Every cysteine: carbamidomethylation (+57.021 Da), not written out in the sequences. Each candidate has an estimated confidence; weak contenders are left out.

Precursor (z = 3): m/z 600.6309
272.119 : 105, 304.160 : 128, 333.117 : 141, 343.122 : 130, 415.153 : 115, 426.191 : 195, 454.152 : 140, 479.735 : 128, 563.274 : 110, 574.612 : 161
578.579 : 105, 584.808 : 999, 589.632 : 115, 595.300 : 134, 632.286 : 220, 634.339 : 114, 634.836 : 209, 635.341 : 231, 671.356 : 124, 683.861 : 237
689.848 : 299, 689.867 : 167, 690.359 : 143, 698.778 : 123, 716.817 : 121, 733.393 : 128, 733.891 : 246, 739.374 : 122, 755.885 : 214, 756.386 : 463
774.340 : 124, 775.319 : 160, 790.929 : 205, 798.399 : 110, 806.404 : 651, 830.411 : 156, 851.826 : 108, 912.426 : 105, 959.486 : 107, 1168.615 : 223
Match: TSTDQVPIQHELFER
Confidence in the match: 0.99
Calculated mass: 1798.8850 Da; Error: -7.8 ppm; Explained intensity: 38%; Protein's organism: Homo sapiens; Neutral mass: 1798.871 Da; Peptide ends: one end was not made by the enzyme; Order taken from the database: T1-S2, D4-Q5, P7-I8, H10-F13, E14-R15
Peak labels:
y_2+	304.160
y_6+	830.411
y_7++	479.735
y_9+	1168.615
y_9++	584.808
y_10++	634.339
y_12++	755.885
y_13++	806.404
b_6+	632.286
b_3-H2O+	272.119

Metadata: Organism(s): Homo sapiens. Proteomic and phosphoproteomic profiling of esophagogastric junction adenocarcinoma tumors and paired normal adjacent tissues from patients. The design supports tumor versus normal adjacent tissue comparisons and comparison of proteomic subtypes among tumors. Experimental condition: material: esophagogastric junction tissue. Protease used: trypsin. The mass spectrometer used for acquisition was autoflex.